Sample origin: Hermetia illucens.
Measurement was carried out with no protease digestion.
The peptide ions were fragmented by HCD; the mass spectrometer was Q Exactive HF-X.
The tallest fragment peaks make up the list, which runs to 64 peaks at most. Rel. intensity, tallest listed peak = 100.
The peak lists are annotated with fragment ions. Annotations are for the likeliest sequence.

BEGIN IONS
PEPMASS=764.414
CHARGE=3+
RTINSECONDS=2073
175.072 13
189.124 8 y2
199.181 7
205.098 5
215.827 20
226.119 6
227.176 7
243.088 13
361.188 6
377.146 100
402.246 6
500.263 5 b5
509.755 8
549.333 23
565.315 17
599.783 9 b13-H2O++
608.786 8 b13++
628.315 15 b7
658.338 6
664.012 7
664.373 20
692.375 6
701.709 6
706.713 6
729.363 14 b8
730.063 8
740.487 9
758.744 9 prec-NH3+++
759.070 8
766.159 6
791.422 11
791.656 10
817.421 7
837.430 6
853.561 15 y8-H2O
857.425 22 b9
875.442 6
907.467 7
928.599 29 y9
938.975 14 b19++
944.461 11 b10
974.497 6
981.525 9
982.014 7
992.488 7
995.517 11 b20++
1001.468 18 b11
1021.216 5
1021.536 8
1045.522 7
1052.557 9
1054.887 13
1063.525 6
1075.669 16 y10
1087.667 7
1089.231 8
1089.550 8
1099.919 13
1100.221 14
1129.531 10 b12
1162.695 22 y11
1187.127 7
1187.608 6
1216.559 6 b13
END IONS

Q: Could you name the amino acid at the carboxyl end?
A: The residue is glycine (G).

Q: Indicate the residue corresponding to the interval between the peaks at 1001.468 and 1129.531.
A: It works out to 128.063, which fits glutamine (Q) (residue mass 128.059).

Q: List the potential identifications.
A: AGTNRGATQSGQSFGATRKILLG
How sure: almost certain
Lower-ranked matches: none

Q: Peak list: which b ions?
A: b5, b7, b8, b9, b10, b11, b12, b13, b19 and b20.

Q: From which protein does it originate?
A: Transgelin (HERILL_LOCUS1192, A0A7R8UBU0), residues 164 to 186.

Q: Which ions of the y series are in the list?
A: y2, y9, y10 and y11.

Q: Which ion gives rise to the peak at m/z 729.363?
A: m/z 729.363 represents b8, namely the first 8 residues (AGTNRGAT), charge 1+.